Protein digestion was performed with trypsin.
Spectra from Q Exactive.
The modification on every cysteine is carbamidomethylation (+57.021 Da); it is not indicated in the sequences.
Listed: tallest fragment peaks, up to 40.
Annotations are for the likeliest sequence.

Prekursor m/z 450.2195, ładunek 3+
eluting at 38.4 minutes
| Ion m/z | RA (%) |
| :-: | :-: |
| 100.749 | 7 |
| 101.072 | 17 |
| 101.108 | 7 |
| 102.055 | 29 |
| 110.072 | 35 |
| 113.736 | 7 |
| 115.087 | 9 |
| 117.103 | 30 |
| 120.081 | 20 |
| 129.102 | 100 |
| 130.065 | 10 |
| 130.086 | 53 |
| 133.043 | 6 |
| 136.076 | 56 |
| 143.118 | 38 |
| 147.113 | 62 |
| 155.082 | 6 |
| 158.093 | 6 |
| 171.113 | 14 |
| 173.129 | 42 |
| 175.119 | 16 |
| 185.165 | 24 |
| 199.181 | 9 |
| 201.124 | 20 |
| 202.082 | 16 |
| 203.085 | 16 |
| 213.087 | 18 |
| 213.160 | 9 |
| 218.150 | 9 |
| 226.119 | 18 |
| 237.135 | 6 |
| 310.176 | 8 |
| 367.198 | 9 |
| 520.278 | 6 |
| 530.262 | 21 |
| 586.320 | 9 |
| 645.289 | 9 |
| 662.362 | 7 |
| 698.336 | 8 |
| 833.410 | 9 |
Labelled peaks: 147.113 [y1] | 310.176 [y2] | 367.198 [y3] | 530.262 [y4] | 645.289 [y5] | 520.278 [b4] | 129.102 [y1-H2O] | 130.086 [y1-NH3] | 101.108 [a1] | 102.055 [immonium E] | 136.076 [immonium Y]
Assignment: KYVESPDYGYK
Estimated probability: 99%
Modifications: none
Calculated mass: 1347.6347 Da
Precursor error: +1.5 ppm
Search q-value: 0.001
Observed mass: 1347.637 Da